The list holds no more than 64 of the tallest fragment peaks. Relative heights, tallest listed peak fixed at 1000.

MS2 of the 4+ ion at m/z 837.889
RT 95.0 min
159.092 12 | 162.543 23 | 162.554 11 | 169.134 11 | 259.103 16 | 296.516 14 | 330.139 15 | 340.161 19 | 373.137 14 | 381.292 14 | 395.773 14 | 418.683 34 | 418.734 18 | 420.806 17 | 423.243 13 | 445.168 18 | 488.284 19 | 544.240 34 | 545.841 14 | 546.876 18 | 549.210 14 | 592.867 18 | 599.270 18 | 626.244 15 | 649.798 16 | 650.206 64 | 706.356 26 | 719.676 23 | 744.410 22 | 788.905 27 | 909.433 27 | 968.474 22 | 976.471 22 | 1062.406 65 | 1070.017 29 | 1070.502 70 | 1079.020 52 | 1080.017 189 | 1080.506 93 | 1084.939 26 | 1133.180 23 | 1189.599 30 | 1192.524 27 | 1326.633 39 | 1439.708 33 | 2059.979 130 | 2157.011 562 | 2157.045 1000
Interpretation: SGNADVYENEIPGGQYTNLHFQAHSMGLGNK - 90%
PTMs: none
Chemical formula: C144H214N42O49S
Monoisotopic mass: 3347.5266 Da
Intensity explained: 59%
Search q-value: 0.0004
Neutral mass: 3347.527 Da
Labelled peaks: 259.103 = b3; 330.139 = b4; 340.161 = int(PGGQ); 373.137 = int(ENE); 445.168 = b5; 488.284 = y5; 544.240 = b6; 706.356 = y7; 719.676 = y20³⁺; 909.433 = y16²⁺; 1062.406 = b10-NH3; 1070.017 = y20-H2O²⁺; 1070.502 = y20-NH3²⁺; 1079.020 = y20²⁺; 1080.506 = b20²⁺; 1189.599 = y11; 1192.524 = b11; 1326.633 = y12; 1439.708 = y13; 2059.979 = y19; 2157.045 = y20

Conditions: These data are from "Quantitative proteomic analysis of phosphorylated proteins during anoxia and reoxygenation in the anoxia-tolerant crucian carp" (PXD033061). Sample from Carassius carassius. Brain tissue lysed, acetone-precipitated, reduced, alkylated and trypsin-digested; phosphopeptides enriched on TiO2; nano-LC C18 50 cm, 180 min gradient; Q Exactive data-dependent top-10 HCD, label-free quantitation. Experimental condition: material: brain; extract: phosphopeptides (TiO2 enrichment). The digest was prepared with trypsin. Data were collected on Q Exactive.